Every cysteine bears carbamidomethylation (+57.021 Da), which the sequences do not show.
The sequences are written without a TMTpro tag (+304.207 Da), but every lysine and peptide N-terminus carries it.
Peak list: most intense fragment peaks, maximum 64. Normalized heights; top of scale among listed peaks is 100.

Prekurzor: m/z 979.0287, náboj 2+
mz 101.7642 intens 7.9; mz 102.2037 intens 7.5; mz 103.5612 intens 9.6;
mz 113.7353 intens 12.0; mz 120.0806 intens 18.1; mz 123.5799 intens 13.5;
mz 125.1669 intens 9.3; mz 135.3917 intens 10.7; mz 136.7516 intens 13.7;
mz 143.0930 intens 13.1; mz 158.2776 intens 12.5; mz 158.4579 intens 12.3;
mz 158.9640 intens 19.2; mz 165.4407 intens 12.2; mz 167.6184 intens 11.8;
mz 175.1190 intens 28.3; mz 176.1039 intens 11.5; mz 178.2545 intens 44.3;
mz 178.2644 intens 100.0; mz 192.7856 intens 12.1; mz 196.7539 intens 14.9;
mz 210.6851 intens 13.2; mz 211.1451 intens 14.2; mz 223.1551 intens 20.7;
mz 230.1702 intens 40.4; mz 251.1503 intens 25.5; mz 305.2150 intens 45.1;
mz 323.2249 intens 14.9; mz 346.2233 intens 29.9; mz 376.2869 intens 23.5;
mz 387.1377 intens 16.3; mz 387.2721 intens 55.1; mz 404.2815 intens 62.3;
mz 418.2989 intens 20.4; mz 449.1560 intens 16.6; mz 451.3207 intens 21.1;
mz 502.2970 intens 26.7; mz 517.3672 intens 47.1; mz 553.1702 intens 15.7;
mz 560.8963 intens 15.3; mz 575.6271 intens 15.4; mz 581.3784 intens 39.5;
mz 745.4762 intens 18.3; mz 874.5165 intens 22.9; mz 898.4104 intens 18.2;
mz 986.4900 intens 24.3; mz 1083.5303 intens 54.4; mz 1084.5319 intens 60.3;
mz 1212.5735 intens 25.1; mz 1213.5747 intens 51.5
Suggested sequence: VLLDEPPEEEDVLR, 99%
Elemental formula: C80[13C]7H142N18[15N]2O30
Monoisotopic mass: 1956.0376 Da
Protein: Testis development-related protein (Tdrp, Q8C5P7)
Residues: 9-22
Taxon: Mus musculus
Measured neutral mass: 1956.043 Da
Residues the ladder does not order: L3-D4, P6-E10, V12-L13
Matched peaks:
175.1190	y1+
387.2721	y3+
502.2970	y4+
1083.5303	y9+
1212.5735	y10+
404.2815	b1+
517.3672	b2+
745.4762	b4+
874.5165	b5+
376.2869	a1+
305.2150	tag ion
1084.5319	y9+ M+1

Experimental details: The sample was sourced from Mus musculus. Recorded for this sample: material: heart. Proteolysis: trypsin. MS instrument: Orbitrap Fusion Lumos | fragmentation: HCD.